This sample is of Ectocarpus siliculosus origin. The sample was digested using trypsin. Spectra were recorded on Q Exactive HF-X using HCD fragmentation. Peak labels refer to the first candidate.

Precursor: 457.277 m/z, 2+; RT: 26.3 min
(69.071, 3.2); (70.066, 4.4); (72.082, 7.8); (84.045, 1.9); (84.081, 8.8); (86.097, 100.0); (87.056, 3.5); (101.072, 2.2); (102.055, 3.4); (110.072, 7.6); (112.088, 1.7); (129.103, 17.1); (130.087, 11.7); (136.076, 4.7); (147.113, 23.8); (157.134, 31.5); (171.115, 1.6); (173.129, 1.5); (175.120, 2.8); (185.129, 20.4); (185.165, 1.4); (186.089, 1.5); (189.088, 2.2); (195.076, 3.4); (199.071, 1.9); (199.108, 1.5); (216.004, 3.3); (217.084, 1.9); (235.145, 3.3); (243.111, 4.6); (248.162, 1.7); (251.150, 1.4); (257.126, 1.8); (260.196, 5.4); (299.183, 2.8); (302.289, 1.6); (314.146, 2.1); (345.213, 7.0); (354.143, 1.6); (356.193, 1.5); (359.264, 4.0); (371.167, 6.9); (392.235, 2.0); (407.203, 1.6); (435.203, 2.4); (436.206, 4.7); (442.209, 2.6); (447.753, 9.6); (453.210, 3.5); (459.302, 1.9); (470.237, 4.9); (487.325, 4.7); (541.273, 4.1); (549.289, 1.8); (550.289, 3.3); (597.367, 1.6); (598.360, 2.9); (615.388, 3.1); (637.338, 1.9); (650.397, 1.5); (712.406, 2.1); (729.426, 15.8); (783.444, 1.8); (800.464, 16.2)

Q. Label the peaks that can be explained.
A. 147.113 y1 | 260.196 y2 | 359.264 y3 | 487.325 y4 | 615.388 y5 | 729.426 y6 | 800.464 y7 | 185.129 b2 | 129.103 y1-H2O | 130.087 y1-NH3 | 598.360 y5-NH3 | 712.406 y6-NH3 | 783.444 y7-NH3 | 637.338 b6-NH3 | 157.134 a2 | 186.089 AN internal | 243.111 NQ internal | 257.126 QQ internal | 314.146 ANQ internal | 356.193 QQV internal | 371.167 NQQ internal | 470.237 NQQV internal | 72.082 imm. V | 84.045 imm. Q-NH3 | 84.081 imm. K-NH3 | 86.097 imm. L/I | 87.056 imm. N | 101.072 imm. Q

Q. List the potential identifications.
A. IANQQVIK, near certain

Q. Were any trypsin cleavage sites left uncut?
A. None were missed.